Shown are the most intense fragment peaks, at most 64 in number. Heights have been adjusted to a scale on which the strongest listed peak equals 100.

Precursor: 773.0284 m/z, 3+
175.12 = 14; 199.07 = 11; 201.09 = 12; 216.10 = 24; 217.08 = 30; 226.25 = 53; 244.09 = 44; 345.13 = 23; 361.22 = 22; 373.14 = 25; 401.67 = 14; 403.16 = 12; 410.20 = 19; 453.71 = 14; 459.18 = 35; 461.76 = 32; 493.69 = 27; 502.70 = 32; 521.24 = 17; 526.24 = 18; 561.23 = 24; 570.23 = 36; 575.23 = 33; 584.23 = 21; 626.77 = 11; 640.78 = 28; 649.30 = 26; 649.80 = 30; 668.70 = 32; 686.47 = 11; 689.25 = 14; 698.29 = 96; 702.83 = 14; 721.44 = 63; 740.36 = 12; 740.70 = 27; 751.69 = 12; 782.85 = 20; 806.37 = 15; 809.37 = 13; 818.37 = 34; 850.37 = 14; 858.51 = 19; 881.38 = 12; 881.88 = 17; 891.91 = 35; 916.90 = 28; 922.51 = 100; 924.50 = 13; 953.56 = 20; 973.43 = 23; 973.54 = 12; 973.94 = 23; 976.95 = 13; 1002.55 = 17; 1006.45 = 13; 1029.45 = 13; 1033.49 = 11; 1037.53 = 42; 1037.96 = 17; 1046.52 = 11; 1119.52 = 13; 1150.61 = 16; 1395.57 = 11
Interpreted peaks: 922.51 y8, 461.76 y8^2, 1037.53 y9, 1150.61 y10, 689.25 b5, 345.13 b5^2, 401.67 b6^2, 459.18 b7^2, 502.70 b8^2, 584.23 b9^2, 640.78 b10^2, 1395.57 b11, 698.29 b11^2, 1029.45 b17^2, 858.51 y8-CH4SO, 973.54 y9-CH4SO, 410.20 b7-H3PO4^2, 453.71 b8-H3PO4^2, 493.69 b8-H2O^2, 575.23 b9-H2O^2, 649.30 b11-H3PO4^2, 740.36 p-H3PO4^3, 751.69 p-CH4SO^3, 649.80 b11-H3PO4^2 isotope, 740.70 p-H3PO4^3 isotope
Candidate: RNS(+79.97)NHLDSYLDPAFM(+15.99)SLIK
Certainty: 90%
Modified residues: phosphorylation on S3 and oxidation on M15
Molecular formula: C98H154N27O34PS
Monoisotopic mass: 2316.0610 Da
Explained intensity: 46%
Bonds covered: 8 of 18
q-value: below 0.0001
Precursor neutral mass: 2316.063 Da

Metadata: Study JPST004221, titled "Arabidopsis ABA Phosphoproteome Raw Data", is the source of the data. The sample was sourced from Arabidopsis thaliana. The sample: strain: Col-0; genotype: wild type; material: shoot; treatment: abscisic acid (ABA); dose: 50 µM; time: 90 min; extract: phosphopeptide enrichment (HAMMOC). The proteins were cleaved with trypsin. Fragment spectra were generated by HCD and measured on Q Exactive.